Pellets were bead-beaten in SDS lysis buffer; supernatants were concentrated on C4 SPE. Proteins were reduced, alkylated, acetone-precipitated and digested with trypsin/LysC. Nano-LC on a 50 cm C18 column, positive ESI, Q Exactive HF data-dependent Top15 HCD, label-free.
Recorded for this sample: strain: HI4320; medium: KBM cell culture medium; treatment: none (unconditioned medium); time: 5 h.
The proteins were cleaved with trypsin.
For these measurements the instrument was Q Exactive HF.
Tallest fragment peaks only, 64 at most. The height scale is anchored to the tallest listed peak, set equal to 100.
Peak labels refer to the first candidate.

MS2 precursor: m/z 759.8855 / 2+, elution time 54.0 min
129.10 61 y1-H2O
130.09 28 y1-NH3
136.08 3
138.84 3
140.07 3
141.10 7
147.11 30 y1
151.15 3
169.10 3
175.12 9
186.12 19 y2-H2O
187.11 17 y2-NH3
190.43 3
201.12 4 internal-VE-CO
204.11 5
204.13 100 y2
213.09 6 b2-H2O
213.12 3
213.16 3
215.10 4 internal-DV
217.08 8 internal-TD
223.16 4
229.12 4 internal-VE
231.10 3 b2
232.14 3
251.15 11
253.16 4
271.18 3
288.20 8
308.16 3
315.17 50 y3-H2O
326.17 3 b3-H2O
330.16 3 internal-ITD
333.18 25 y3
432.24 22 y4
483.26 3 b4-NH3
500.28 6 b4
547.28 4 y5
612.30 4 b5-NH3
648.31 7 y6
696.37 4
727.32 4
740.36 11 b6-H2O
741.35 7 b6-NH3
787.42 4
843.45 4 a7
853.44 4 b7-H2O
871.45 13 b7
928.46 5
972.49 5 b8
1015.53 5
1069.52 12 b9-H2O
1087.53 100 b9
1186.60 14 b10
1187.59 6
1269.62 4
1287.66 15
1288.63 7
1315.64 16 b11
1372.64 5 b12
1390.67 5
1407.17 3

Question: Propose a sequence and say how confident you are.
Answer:
1) ETIREEITDVEGK: 99%

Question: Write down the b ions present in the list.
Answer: b2, b4, b7, b8, b9, b10, b11 and b12.

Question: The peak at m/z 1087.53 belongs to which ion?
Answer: m/z 1087.53 is labelled b9, which refers to the first 9 residues (ETIREEITD), charge 1+.

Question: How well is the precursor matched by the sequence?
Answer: The expected m/z is 759.8859, making the error -0.6 ppm.

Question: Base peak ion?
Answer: Peak m/z 204.13 -> y2: the last 2 residues (GK), charge 1+.